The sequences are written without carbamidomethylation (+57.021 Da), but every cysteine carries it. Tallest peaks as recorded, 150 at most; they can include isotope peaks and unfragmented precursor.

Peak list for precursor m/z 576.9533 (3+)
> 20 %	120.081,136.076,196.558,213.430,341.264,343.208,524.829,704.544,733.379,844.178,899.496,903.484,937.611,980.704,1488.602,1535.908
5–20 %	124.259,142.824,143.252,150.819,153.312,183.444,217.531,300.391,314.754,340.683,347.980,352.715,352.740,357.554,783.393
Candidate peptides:
  YFEDVTAAVSEVRDK	weak
Identified fragments: 733.379 is y6, 903.484 is y8, 783.393 is y14^2, 120.081 is immonium F, 136.076 is immonium Y

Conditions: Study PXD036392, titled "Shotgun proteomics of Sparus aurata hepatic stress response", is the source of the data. The biological source of the sample is Sparus aurata. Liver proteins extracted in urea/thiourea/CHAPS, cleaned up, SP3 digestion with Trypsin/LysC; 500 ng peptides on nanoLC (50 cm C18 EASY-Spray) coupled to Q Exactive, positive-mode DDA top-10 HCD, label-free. Sample details: material: liver; trial: overcrowding; time: 54 days. Digestion enzyme: trypsin. Acquisition was done on Q Exactive.